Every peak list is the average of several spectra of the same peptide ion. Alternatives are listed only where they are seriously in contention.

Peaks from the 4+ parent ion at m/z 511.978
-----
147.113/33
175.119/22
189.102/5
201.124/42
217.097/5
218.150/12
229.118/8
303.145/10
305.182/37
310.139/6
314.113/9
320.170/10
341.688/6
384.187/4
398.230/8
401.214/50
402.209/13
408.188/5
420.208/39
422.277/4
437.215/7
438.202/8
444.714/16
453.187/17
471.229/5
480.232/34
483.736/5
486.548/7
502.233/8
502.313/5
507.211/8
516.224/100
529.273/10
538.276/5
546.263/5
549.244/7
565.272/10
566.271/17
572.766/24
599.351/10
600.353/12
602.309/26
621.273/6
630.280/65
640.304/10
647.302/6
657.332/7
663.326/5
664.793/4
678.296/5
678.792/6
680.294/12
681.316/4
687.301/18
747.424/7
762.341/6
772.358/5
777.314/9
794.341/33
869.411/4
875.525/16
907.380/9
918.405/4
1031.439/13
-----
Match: YRPETDM[+57.0215]ADLDNFDSAK
Confidence: 75%
Alternatives: YRPETDMADLD[+57.0215]NFDSAK (15%); YRPETDMAD[+57.0215]LDNFDSAK (5%)
The doubt is over which residue is modified.
Source protein: Lysine--tRNA ligase (lysS, P0A8N3); Protein positions: 336-352; Taxon: Escherichia coli
Peak annotations (top candidate): 147.113 y(1) +K, 218.150 y(2) +A, 305.182 y(3) +S, 420.208 y(4) +D, 681.316 y(6) +NF, 320.170 b(2) +YR, 546.263 b(4) +PE, 762.341 b(6) +TD, 201.124 y(2)-NH3, 303.145 b(2)-NH3

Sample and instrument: Derived from Escherichia coli. The experiment used HCD for fragmentation.